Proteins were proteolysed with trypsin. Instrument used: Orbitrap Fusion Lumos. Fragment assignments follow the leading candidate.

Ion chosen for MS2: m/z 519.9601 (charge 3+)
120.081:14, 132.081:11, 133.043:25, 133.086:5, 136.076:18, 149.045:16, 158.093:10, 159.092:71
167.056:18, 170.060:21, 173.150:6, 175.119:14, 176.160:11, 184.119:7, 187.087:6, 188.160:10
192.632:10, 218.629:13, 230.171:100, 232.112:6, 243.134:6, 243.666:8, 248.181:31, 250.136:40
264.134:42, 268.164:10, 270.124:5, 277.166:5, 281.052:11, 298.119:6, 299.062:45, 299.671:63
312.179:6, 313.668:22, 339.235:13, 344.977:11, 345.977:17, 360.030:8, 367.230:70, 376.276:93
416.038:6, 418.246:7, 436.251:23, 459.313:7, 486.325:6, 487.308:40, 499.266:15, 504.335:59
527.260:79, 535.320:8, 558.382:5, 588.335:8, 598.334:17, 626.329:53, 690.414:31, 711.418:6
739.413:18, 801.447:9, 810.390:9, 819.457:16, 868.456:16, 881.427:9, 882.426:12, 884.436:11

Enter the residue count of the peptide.
The peptide is 8 residues long.

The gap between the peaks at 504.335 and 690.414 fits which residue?
For a gap of 186.079, the match is tryptophan (W), with residue mass 186.079.

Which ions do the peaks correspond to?
m/z 376.276: y1+
m/z 504.335: y2+
m/z 690.414: y3+
m/z 819.457: y4+
m/z 367.230: b1+
m/z 184.119: b1++
m/z 527.260: b2+
m/z 264.134: b2++
m/z 626.329: b3+
m/z 313.668: b3++
m/z 739.413: b4+
m/z 868.456: b5+
m/z 486.325: y2-H2O+
m/z 487.308: y2-NH3+
m/z 801.447: y4-H2O+
m/z 339.235: a1+
m/z 499.266: a2+
m/z 598.334: a3+
m/z 711.418: a4+
m/z 243.134: internal LE
m/z 133.043: imm. C(cam)
m/z 159.092: imm. W
m/z 230.171: tag ion

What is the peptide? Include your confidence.
#1 (tmt)-HC(cam)VLEWQK(tmt) (confident, 99%)

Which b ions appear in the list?
b1, b2, b3, b4 and b5.

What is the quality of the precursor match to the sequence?
Expected m/z 519.9586; deviation +2.9 ppm.